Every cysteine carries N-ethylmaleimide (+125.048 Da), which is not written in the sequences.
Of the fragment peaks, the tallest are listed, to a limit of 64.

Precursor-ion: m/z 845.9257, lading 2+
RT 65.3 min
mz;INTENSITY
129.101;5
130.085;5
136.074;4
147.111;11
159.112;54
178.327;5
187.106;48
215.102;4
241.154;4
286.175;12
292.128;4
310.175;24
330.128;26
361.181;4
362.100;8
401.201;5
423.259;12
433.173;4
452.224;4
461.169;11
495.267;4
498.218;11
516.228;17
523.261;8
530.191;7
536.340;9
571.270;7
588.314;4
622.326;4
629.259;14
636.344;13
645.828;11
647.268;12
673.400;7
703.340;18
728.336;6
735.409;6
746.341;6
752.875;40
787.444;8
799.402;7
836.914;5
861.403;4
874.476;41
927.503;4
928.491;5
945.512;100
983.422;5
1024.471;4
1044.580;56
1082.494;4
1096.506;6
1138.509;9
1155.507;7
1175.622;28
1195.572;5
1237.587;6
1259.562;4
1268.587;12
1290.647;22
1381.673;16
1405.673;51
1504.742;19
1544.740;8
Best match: SVVDDMVASNHLLYK
Match confidence: 99%
Other contenders: n/a
Modified residues: none
Matched intensity: 85%
Bond coverage: 13 of 14
Observed mass: 1689.837 Da
Order taken from the database: S1-V2
Peak annotations: 129.101 = y1-H2O | 130.085 = y1-NH3 | 136.074 = imm(Y) | 147.111 = y1 | 159.112 = a2 | 187.106 = b2 | 215.102 = VD internal | 286.175 = b3 | 310.175 = y2 | 330.128 = VDD internal | 362.100 = DDM internal | 401.201 = b4 | 423.259 = y3 | 452.224 = SNHL internal | 461.169 = VDDM internal | 498.218 = b5-H2O | 516.228 = b5 | 536.340 = y4 | 588.314 = y10++ | 629.259 = b6-H2O | 645.828 = y11++ | 647.268 = b6 | 673.400 = y5 | 703.340 = y12++ | 746.341 = b7 | 752.875 = y13++ | 787.444 = y6 | 836.914 = prec-H2O++ | 874.476 = y7 | 927.503 = y8-H2O | 928.491 = y8-NH3 | 945.512 = y8 | 1044.580 = y9 | 1155.507 = b11 | 1175.622 = y10 | 1268.587 = b12 | 1290.647 = y11 | 1381.673 = b13 | 1405.673 = y12 | 1504.742 = y13 | 1544.740 = b14

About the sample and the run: The study's record names Yarrowia lipolytica and Rhodotorula toruloides. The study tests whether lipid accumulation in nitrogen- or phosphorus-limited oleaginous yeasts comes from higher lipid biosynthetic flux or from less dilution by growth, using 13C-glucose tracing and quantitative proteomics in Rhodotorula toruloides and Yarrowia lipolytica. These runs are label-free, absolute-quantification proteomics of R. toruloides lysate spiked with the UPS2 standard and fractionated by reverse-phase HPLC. Sample details: strain: IFO0880; material: cells; method: label-free data-dependent acquisition, Orbitrap Fusion Lumos. The proteins had been digested by trypsin. The method of fragmentation was HCD.